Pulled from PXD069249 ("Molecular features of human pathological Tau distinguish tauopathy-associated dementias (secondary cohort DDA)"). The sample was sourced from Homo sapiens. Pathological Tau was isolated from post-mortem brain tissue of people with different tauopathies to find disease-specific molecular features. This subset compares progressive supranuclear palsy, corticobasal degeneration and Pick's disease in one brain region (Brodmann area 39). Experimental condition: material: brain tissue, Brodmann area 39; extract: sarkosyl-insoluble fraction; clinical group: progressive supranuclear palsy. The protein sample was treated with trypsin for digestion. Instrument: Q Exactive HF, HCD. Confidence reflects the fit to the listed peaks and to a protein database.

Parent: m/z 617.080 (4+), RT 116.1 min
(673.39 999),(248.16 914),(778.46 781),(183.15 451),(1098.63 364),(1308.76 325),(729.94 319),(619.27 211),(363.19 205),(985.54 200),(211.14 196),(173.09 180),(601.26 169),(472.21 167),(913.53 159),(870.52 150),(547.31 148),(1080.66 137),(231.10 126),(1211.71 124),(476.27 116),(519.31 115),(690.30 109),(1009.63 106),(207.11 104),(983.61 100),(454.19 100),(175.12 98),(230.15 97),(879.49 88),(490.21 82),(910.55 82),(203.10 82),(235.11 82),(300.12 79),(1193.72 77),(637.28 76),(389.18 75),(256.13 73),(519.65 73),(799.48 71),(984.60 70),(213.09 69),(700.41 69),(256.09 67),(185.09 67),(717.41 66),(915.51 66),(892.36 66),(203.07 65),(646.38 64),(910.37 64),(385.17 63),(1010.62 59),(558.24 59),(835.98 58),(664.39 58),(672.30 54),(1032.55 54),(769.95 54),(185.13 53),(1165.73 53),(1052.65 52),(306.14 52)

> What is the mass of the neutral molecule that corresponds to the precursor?
Applying (m/z − 1.00728) × 4 yields 2464.291 Da.

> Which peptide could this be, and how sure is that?
TATESFASDPILYRPVAVALDTK
P(correct): 99%

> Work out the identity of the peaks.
[(173.09, "b2"), (183.15, "int. PI-28"), (185.09, "int. DP-28"), (185.13, "int. AL"), (203.07, "int. SD"), (203.10, "int. TE-28"), (207.11, "int. SF-28"), (211.14, "int. PI"), (213.09, "int. DP"), (230.15, "y2-18"), (231.10, "int. TE"), (235.11, "int. SF"), (248.16, "y2"), (256.13, "b3-18"), (300.12, "int. SDP"), (306.14, "int. SFA"), (363.19, "y3"), (385.17, "b4-18"), (472.21, "b5-18"), (476.27, "y4"), (490.21, "b5"), (519.31, "y14^3"), (547.31, "y5"), (619.27, "b6-18"), (637.28, "b6"), (646.38, "y6"), (664.39, "y12-18^2"), (673.39, "y12^2"), (690.30, "b7-18"), (717.41, "y7"), (729.94, "y13^2"), (769.95, "y14-17^2"), (778.46, "y14^2"), (835.98, "y15^2"), (879.49, "y16^2"), (892.36, "b9-18"), (910.37, "b9"), (913.53, "y9")]

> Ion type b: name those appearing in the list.
b2, b5, b6 and b9.

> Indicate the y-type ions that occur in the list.
y2, y3, y4, y5, y6, y7, y9, y12, y13, y14, y15 and y16.